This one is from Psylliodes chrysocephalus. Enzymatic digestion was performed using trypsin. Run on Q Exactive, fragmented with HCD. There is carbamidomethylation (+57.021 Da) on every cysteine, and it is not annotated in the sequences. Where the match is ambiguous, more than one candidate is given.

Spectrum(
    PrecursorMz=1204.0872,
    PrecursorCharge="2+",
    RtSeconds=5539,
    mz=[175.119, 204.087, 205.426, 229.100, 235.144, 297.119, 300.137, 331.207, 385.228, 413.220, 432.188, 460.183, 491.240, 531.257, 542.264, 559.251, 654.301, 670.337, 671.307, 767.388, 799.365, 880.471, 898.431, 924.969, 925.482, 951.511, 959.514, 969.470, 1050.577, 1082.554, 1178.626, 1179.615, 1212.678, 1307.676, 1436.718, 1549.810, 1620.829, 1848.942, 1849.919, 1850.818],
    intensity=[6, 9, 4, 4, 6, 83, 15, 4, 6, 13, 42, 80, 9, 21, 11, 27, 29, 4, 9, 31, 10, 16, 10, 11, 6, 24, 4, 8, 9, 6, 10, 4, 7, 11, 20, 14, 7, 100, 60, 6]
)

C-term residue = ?
Arginine (R)

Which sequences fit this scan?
{"[Gln->pyro-Glu]-QGQYVPMAIEEQVAIIYCGVR": 0.90}

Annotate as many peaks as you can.
175.119 -> y1; 331.207 -> y3; 491.240 -> y4; 654.301 -> y5; 767.388 -> y6; 880.471 -> y7; 951.511 -> y8; 1050.577 -> y9; 1178.626 -> y10; 1307.676 -> y11; 1436.718 -> y12; 1549.810 -> y13; 1620.829 -> y14; 1848.942 -> y16; 924.969 -> y16++; 297.119 -> b3; 460.183 -> b4; 559.251 -> b5; 432.188 -> a4; 531.257 -> a5; 229.100 -> int. PM; 300.137 -> int. PMA; 413.220 -> int. PMAI; 542.264 -> int. PMAIE; 671.307 -> int. PMAIEE